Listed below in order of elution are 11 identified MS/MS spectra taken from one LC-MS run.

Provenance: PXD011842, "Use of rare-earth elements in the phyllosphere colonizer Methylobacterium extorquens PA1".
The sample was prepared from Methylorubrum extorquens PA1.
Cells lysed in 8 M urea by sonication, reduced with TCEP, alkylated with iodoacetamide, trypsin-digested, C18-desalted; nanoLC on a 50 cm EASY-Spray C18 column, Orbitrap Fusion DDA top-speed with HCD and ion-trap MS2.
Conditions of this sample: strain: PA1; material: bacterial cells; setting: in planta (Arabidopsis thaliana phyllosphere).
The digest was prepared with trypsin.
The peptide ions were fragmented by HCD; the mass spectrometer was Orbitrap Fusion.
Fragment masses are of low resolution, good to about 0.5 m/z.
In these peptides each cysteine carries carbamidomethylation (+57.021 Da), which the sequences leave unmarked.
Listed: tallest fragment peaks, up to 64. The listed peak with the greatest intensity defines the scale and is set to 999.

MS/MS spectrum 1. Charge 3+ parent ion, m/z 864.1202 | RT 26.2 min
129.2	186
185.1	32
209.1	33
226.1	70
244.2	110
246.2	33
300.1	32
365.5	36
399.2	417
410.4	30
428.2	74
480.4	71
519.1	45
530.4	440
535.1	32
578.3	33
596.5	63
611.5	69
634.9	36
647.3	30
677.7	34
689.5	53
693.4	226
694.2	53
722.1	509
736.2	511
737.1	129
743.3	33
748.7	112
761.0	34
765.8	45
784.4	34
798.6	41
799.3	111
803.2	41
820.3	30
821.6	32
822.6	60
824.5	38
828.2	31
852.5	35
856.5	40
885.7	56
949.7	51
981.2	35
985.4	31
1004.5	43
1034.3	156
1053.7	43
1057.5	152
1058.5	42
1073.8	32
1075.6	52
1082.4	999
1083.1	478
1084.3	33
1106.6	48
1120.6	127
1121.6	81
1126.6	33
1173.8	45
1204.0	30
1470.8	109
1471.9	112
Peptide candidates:
  ALDKPPAGAPSDPSTKPTKAGVEEAR	90%
Molecular formula: C111H184N32O39
Mass error: -0.4 ppm
Bonds covered: 8 of 25
What each peak is:
m/z 185.1: b2
m/z 246.2: y2
m/z 300.1: b3
m/z 428.2: b4
m/z 693.4: b7
m/z 694.2: b7 isotope
m/z 722.1: y22+++
m/z 736.2: y14++
m/z 784.4: y15-H2O++
m/z 885.7: y17++
m/z 949.7: y19++
m/z 1057.5: y10
m/z 1058.5: y10 isotope
m/z 1082.4: y22++
m/z 1120.6: b12
m/z 1121.6: b12 isotope
m/z 1470.8: y14
m/z 1471.9: y14 isotope

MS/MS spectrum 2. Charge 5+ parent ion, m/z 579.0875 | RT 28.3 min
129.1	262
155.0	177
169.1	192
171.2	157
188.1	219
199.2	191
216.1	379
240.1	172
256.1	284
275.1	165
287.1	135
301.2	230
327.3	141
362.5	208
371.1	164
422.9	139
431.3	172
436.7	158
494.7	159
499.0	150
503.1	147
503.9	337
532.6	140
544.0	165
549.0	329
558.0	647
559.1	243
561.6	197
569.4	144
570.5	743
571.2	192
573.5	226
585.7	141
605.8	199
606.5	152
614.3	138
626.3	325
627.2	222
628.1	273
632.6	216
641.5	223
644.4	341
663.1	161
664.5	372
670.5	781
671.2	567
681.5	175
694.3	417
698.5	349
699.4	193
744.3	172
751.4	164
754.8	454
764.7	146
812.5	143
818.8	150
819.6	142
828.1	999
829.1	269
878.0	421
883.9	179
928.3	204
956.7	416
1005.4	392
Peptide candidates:
  NTAGGDQPAAPGTVGAMNAAGHDQKLGEKK	90%
Molecular formula: C119H195N39O43S
Mass error: +0.7 ppm
Bonds covered: 13 of 29
Taxon: Methylorubrum extorquens
What each peak is:
m/z 129.1: y1-H2O
m/z 188.1: a2
m/z 216.1: b2
m/z 275.1: y2
m/z 287.1: b3
m/z 570.5: y10++
m/z 605.8: y11++
m/z 626.3: b7-H2O
m/z 641.5: y12++
m/z 644.4: b7
m/z 670.5: y20+++
m/z 694.3: y21+++
m/z 698.5: y13++
m/z 812.5: b9 or y7-H2O
m/z 828.1: y16++
m/z 928.3: y18++
m/z 956.7: y19++
m/z 1005.4: y20++

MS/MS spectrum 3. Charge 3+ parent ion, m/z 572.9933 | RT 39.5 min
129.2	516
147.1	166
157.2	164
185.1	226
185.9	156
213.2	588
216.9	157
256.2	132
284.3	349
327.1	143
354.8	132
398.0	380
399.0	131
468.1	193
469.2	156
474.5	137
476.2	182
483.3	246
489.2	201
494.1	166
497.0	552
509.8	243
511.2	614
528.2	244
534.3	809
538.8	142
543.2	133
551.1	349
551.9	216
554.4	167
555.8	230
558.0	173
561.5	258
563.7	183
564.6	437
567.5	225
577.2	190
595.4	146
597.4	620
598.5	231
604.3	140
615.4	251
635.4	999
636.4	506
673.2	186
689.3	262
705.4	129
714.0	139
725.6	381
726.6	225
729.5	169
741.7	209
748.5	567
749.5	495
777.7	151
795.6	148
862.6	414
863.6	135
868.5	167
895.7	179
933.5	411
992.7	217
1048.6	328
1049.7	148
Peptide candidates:
  RVVIEKPFGSDLASAK	99%
Molecular formula: C77H129N21O23
Mass error: +0.6 ppm
Bonds covered: 7 of 15
Taxon: Methylorubrum extorquens
What each peak is:
m/z 129.2: a1 or y1-H2O
m/z 147.1: y1
m/z 256.2: b2
m/z 489.2: y5
m/z 497.0: y10++
m/z 597.4: b5
m/z 598.5: b5 isotope
m/z 604.3: y6
m/z 725.6: b6
m/z 726.6: b6 isotope
m/z 741.7: b14-H2O++
m/z 748.5: y8
m/z 992.7: y10

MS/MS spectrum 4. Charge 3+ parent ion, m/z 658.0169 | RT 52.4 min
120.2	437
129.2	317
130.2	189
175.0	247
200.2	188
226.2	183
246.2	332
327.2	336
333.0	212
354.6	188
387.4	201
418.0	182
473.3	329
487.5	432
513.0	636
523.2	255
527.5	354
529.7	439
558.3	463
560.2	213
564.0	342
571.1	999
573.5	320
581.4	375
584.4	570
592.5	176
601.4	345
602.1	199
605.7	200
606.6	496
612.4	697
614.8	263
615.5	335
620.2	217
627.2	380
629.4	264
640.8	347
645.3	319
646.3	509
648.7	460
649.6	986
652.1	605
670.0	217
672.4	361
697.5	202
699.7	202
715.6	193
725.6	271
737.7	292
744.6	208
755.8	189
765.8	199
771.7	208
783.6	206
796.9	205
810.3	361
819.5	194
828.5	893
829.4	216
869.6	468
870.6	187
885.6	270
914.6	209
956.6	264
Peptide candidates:
  RGEVAVISGFQGVNPQTGR	99%
Molecular formula: C84H138N28O27
Mass error: +0.1 ppm
Bonds covered: 11 of 18
What each peak is:
m/z 120.2: F immonium
m/z 129.2: a1
m/z 175.0: y1
m/z 333.0: y3
m/z 558.3: y5
m/z 592.5: b12-H2O++
m/z 601.4: b12++
m/z 612.4: b6
m/z 652.1: precursor-H2O+++
m/z 672.4: y6
m/z 697.5: a7
m/z 725.6: b7
m/z 765.8: y15++
m/z 771.7: y7
m/z 828.5: y8
m/z 829.4: y8 isotope
m/z 869.6: b9
m/z 870.6: b9 isotope
m/z 956.6: y9

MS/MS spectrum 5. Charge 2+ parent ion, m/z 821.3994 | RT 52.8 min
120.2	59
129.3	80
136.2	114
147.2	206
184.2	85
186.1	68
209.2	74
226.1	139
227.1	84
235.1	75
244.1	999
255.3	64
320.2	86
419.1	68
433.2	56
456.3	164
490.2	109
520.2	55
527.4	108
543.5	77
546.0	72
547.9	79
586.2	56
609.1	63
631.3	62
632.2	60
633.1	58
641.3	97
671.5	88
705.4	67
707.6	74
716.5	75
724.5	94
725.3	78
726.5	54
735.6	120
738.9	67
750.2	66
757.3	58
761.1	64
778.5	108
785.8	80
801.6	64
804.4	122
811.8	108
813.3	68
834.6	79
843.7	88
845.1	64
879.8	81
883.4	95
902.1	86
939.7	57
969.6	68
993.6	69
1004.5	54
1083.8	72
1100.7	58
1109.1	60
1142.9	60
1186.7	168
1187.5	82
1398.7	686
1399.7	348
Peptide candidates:
  TAFFTEGRFEPDPK	90%
Molecular formula: C76H108N18O23
Mass error: +0.5 ppm
Bonds covered: 5 of 13
What each peak is:
m/z 120.2: F immonium
m/z 147.2: y1
m/z 244.1: y2
m/z 320.2: b3
m/z 456.3: y4
m/z 735.6: y12++
m/z 1186.7: b10
m/z 1398.7: b12
m/z 1399.7: b12 isotope

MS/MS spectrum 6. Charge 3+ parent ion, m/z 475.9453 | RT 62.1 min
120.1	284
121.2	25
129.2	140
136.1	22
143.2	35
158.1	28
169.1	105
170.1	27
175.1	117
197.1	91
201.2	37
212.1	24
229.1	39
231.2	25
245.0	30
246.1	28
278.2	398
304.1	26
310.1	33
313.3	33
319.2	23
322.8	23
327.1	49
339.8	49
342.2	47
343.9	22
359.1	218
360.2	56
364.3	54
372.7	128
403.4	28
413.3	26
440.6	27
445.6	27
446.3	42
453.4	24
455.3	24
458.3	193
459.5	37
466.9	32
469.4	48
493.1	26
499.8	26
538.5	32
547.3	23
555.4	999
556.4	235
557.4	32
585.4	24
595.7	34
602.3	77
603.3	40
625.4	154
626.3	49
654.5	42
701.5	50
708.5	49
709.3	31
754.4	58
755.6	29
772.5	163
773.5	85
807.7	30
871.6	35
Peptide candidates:
  GLKPNDFVPVLAR	99%
Molecular formula: C66H108N18O17
Mass error: +0.1 ppm
Bonds covered: 6 of 12
What each peak is:
m/z 120.1: F immonium
m/z 143.2: a2
m/z 158.1: y1-NH3
m/z 175.1: y1
m/z 229.1: y2-NH3
m/z 278.2: y5++
m/z 313.3: b6++
m/z 342.2: y3-NH3
m/z 359.1: y3
m/z 360.2: y3 isotope
m/z 458.3: y4
m/z 555.4: y5
m/z 556.4: y5 isotope
m/z 625.4: b6
m/z 654.5: y6
m/z 754.4: b7-H2O
m/z 755.6: b7-H2O isotope
m/z 772.5: b7
m/z 773.5: b7 isotope
m/z 871.6: b8

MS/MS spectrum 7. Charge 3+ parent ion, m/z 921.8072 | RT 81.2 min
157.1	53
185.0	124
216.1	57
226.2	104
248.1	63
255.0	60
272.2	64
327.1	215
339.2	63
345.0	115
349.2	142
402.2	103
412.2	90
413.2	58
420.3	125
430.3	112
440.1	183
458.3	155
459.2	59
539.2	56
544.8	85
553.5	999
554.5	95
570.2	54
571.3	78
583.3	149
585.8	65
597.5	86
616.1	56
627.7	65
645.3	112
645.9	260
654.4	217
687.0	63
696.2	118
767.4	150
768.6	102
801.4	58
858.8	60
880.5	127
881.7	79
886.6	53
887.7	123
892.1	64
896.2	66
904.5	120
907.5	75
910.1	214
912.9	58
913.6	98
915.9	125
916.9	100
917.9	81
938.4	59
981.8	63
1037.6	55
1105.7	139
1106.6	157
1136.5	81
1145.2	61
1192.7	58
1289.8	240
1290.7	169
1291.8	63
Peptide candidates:
  EGSAIINTTSVNADTPSPQLLAYATTK	99%
Molecular formula: C119H195N31O44
Mass error: +0.9 ppm
Bonds covered: 15 of 26
What each peak is:
m/z 248.1: y2
m/z 327.1: b4-H2O
m/z 345.0: b4
m/z 349.2: y3
m/z 402.2: y4-H2O
m/z 420.3: y4
m/z 430.3: a5
m/z 458.3: b5
m/z 459.2: b5 isotope
m/z 553.5: y10++ or b6-H2O
m/z 571.3: b6
m/z 583.3: y5
m/z 654.4: y6
m/z 687.0: y13-H2O++
m/z 696.2: y13++
m/z 767.4: y7
m/z 880.5: y8
m/z 881.7: y8 isotope
m/z 886.6: y17-H2O++
m/z 887.7: b9
m/z 915.9: precursor-H2O+++
m/z 1105.7: y10
m/z 1192.7: y11
m/z 1289.8: y12
m/z 1290.7: y12 isotope

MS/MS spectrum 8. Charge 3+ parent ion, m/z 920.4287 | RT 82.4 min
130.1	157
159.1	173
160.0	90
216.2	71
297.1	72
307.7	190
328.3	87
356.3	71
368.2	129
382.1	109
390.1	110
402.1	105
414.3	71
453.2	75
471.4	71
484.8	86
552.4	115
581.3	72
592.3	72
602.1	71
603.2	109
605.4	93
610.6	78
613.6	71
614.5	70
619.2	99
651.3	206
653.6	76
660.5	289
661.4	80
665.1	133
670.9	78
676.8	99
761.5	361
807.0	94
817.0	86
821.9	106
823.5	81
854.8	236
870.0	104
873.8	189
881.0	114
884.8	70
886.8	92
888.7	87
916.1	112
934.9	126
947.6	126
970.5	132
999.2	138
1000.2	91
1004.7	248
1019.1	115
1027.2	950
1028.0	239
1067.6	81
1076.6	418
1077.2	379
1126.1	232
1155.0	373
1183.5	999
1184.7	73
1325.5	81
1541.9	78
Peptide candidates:
  ELMAEHGVDCWLVNTGWTGGGVGTGR	90%
Molecular formula: C118H179N35O38S2
Mass error: +1.8 ppm
Bonds covered: 8 of 25
Taxon: Methylorubrum extorquens
What each peak is:
m/z 159.1: W immonium
m/z 390.1: y4
m/z 471.4: y5-H2O
m/z 603.2: y7
m/z 610.6: y13++
m/z 660.5: y8
m/z 661.4: y8 isotope
m/z 665.1: b11++
m/z 761.5: y9
m/z 947.6: y10
m/z 1004.7: y11

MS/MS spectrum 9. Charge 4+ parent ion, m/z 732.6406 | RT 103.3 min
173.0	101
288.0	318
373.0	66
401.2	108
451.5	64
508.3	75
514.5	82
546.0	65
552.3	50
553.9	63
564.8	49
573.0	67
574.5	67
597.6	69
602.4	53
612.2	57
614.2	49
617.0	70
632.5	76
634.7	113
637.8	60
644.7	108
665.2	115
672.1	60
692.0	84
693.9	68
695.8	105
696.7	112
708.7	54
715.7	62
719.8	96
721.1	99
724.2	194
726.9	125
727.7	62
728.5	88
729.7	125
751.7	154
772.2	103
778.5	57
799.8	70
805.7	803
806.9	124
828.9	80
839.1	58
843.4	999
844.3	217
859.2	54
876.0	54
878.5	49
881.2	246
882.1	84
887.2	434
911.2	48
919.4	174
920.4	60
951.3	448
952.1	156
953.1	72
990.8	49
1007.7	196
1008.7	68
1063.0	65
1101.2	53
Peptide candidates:
  DGDIITLDAIKGTLDVALSDEELAQRR	99%
Molecular formula: C124H211N35O46
Mass error: +2.9 ppm
Bonds covered: 11 of 26
Taxon: Methylorubrum extorquens
What each peak is:
m/z 173.0: b2
m/z 288.0: b3
m/z 401.2: b4
m/z 552.3: y9++
m/z 634.7: y17+++
m/z 693.9: y12++
m/z 695.8: y19+++
m/z 751.7: y13++
m/z 805.7: y22+++
m/z 843.4: b8
m/z 844.3: b8 isotope
m/z 881.2: y24+++
m/z 887.2: y16++
m/z 919.4: y25+++
m/z 951.3: y17++
m/z 1007.7: y18++

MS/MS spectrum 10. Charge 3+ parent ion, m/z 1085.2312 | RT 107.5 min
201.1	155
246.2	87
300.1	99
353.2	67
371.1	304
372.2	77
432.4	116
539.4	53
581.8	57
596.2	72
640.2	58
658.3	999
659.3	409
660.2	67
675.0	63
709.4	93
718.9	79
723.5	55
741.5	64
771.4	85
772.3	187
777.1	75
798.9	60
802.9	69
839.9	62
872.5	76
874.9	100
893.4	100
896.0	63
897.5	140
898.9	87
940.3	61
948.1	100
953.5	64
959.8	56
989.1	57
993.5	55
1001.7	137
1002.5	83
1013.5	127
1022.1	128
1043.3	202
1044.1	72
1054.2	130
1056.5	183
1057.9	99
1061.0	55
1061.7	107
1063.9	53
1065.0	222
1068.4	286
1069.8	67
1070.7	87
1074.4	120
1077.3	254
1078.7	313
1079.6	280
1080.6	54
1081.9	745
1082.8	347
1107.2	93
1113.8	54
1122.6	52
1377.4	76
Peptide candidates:
  TVVAVSGPDALPFLQGILTCNVETLPEGEAR	90%
Molecular formula: C143H233N37O47S
Mass error: +0.5 ppm
Bonds covered: 13 of 30
What each peak is:
m/z 201.1: b2
m/z 246.2: y2
m/z 300.1: b3
m/z 353.2: b4-H2O
m/z 371.1: b4
m/z 372.2: b4 isotope
m/z 432.4: y4
m/z 539.4: b6-H2O
m/z 640.2: y6-H2O
m/z 658.3: y6
m/z 659.3: y6 isotope
m/z 771.4: y7
m/z 777.1: b16++
m/z 872.5: y8
m/z 897.5: b10
m/z 1001.7: y9
m/z 1074.4: y19++
m/z 1122.6: y20++

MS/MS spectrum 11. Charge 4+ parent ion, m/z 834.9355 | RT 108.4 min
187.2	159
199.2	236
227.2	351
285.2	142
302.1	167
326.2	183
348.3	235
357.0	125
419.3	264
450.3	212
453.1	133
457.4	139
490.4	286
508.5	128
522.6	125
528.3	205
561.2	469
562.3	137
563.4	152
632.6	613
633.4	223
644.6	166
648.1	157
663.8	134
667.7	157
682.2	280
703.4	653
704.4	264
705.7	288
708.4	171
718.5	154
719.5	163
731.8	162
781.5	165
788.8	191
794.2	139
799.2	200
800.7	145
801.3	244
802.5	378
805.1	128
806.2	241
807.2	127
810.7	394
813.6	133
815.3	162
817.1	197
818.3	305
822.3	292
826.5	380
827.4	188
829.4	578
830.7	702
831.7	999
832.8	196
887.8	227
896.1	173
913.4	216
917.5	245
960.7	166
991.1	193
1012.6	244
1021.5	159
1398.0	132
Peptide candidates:
  ILVADGTENVAVNTPIAIIAEEGEDVAAAAASGGK	90%
Molecular formula: C143H238N38O53
Mass error: +1.0 ppm
Bonds covered: 12 of 34
Taxon: Methylorubrum extorquens
What each peak is:
m/z 187.2: y2-NH3
m/z 199.2: a2
m/z 227.2: b2
m/z 326.2: b3
m/z 348.3: y4
m/z 419.3: y5
m/z 490.4: y6
m/z 561.2: y7
m/z 562.3: y7 isotope
m/z 632.6: y8
m/z 633.4: y8 isotope
m/z 703.4: y9
m/z 704.4: y9 isotope
m/z 781.5: b8-H2O
m/z 802.5: y10
m/z 830.7: precursor-H2O++++
m/z 887.8: b18-H2O++
m/z 917.5: y11
m/z 1012.6: b10
m/z 1021.5: y22++